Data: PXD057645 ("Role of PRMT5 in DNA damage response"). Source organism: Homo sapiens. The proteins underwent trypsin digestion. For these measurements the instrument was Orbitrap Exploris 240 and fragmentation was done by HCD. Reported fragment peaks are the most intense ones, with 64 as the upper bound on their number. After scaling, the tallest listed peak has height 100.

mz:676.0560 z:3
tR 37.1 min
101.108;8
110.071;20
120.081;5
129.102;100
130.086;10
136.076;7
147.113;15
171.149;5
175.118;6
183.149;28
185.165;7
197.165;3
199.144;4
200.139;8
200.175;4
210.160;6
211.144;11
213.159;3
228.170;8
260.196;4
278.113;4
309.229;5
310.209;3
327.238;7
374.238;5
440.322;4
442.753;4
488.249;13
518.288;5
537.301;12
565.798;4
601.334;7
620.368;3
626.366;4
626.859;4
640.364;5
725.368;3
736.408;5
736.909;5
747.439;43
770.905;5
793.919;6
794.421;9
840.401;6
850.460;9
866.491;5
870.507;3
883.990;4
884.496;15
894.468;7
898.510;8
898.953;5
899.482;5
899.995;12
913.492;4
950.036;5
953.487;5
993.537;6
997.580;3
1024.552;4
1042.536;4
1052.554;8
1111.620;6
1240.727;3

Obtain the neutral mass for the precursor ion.
It is 2025.146 Da, since (m/z − 1.00728) × 3 gives that value.

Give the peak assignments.
m/z 101.108: a1
m/z 110.071: imm H
m/z 129.102: y1-H2O
m/z 130.086: y1-NH3
m/z 136.076: imm Y
m/z 147.113: y1
m/z 171.149: int(VV-CO)
m/z 185.165: int(VL-CO)
m/z 199.144: int(VV)
m/z 200.175: a2
m/z 210.160: b2-H2O
m/z 211.144: b2-NH3
m/z 213.159: int(VL)
m/z 228.170: b2
m/z 260.196: y2
m/z 278.113: int(YN)
m/z 309.229: b3-H2O
m/z 310.209: b3-NH3
m/z 327.238: b3
m/z 374.238: y3
m/z 440.322: b4
m/z 442.753: y7^2+
m/z 488.249: int(PIYN)
m/z 537.301: y4
m/z 601.334: int(PIYNI)
m/z 620.368: y10^2+
m/z 640.364: b11^2+
m/z 736.408: y12^2+
m/z 736.909: b13-NH3^2+
m/z 747.439: y6
m/z 793.919: y13^2+
m/z 794.421: y13^2+ iso1
m/z 850.460: y14^2+
m/z 883.990: b15^2+
m/z 884.496: y7
m/z 898.510: b8-NH3
m/z 899.995: y15^2+
m/z 997.580: y8
m/z 1111.620: y9

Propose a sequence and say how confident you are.
KVVLDTMKNIHPIYNIK
Confidence: 0.99
Runners-up: none close